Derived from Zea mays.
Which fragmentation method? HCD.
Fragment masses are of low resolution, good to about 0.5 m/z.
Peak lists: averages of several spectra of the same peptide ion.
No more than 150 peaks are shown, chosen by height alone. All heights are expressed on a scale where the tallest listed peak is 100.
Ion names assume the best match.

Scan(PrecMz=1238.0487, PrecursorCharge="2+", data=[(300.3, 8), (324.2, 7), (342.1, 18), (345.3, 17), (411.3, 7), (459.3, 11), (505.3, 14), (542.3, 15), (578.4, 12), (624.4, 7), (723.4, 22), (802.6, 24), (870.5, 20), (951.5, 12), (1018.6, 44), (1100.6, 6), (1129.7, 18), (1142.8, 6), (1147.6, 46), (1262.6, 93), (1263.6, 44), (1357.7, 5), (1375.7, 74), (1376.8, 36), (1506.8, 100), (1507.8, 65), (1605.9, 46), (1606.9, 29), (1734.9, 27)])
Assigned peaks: 345.3 = y3; 802.6 = y7; 1018.6 = y9; 1147.6 = y10; 1262.6 = y11; 1375.7 = y12; 1506.8 = y13; 1605.9 = y14; 1734.9 = y15; 578.4 = b5; 870.5 = b7; 1100.6 = b9; 1129.7 = y10-H2O; 1357.7 = y12-H2O; 459.3 = b4-H2O; 723.4 = b6-H2O; 951.5 = b8-H2O; 1263.6 = y11 isotope; 1376.8 = y12 isotope; 1507.8 = y13 isotope; 1606.9 = y14 isotope
Top hit: SMEETYEVMLDESEQDITGLR
Confidence: very strong, 99%
Modified residues: none; Molecular formula: C102H163N25O42S2; Monoisotopic mass: 2474.0829 Da; Explained intensity: 90%; Bonds covered: 10 of 20